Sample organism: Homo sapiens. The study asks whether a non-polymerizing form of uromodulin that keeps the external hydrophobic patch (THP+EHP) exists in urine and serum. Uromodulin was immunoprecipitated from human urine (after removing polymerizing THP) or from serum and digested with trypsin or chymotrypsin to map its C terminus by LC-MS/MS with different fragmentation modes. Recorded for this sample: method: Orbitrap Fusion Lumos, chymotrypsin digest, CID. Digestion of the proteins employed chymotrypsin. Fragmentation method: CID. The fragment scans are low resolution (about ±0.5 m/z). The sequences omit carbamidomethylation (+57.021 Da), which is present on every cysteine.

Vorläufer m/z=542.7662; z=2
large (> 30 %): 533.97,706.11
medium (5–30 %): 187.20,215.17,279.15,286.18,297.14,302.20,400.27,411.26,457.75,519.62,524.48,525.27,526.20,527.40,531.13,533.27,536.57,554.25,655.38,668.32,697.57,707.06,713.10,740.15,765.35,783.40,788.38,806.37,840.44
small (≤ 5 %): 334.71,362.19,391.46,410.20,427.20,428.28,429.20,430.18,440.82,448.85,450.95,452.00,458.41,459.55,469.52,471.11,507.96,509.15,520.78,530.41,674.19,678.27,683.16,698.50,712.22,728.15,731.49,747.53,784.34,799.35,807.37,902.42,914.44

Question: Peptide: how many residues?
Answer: It contains 9 residues.

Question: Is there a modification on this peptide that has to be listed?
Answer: No, none.

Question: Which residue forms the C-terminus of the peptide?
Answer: Tryptophan [W].

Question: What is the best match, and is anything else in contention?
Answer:
  GLDMHTKPW (99%)

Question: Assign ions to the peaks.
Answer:
533.97	precursor-18^2+
302.20	y2
783.40	b7
668.32	y5
457.75	y7^2+
655.38	b6
400.27	y6^2+
554.25	b5
765.35	b7-18
286.18	b3
430.18	y3
784.34	b7 isotope
914.44	y7
334.71	y5^2+
799.35	y6

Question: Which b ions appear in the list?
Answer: b3, b5, b6 and b7.

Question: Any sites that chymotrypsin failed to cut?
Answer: 1, C-terminal to L2.

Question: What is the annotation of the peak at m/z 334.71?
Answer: The ion observed at m/z 334.71 is y5^2+. It represents the last 5 residues (HTKPW), charge 2+.

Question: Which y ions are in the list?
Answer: y2, y3, y5, y6 and y7.